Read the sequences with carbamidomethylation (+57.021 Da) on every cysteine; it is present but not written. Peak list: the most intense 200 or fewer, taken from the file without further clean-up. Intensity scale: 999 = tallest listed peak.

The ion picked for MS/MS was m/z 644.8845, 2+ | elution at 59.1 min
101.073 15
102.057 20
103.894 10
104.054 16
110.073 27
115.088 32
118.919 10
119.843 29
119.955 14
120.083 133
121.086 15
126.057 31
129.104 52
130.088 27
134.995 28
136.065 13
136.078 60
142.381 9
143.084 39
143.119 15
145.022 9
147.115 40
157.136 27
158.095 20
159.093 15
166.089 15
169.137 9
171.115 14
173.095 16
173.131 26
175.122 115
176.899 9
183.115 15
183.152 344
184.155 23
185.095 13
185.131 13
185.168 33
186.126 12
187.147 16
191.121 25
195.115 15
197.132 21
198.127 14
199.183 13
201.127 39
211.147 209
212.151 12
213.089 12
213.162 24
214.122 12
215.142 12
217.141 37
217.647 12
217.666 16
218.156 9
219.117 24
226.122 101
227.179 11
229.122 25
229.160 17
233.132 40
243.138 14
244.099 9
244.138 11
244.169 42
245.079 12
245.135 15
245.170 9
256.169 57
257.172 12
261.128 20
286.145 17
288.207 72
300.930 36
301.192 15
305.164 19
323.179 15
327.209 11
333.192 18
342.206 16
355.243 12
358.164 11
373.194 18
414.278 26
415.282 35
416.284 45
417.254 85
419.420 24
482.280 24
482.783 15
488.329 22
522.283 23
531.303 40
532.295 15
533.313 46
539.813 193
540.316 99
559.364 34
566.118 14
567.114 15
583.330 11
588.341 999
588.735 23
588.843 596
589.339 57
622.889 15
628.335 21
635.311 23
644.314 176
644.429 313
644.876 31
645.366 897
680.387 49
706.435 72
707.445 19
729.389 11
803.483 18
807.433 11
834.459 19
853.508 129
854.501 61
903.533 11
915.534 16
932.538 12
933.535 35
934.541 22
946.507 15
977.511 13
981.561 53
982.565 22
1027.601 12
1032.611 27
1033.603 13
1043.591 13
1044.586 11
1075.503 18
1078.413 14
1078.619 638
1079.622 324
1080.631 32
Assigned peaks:
175.122  y1 +R
488.329  y4 +TLV
559.364  y5 +A
706.435  y6 +F
853.508  y7 +F
981.561  y8 +Q
1078.619  y9 +P
539.813  y9++
588.341  y10++ +P
211.147  b2 +LP
583.330  b5 +PQF
158.095  y1-NH3
482.280  y8-H2O++
531.303  y9-NH3++
183.152  a2
173.095  int AT
185.168  int LV-CO
187.147  int TL-CO
191.121  int FA-CO
195.115  int PP
197.132  int TL-H2O
198.127  int PQ-CO
213.162  int LV
215.142  int TL
219.117  int FA
226.122  int PQ
323.179  int PPQ
373.194  int PQF
101.073  immonium Q
120.083  immonium F
121.086  immonium F 13C
184.155  a2 13C
212.151  b2 13C
482.783  y8-H2O++ 13C
540.316  y9++ 13C
588.843  y10++ 13C
589.339  y10++ 13C2
982.565  y8 13C
1079.622  y9 13C
1080.631  y9 13C2
Putative IDs:
- LPPQFFATLVR	98%
Chemical formula: C63H97N15O14
Monoisotopic mass: 1287.7339 Da
Error: +15.9 ppm

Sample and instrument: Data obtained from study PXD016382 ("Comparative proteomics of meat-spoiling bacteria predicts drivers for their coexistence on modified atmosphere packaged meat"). Sample details: material: bacterial cells; medium: meat simulation medium; time: exponential growth phase. The protease used was trypsin. Fragment spectra were generated by HCD and measured on Q Exactive HF-X.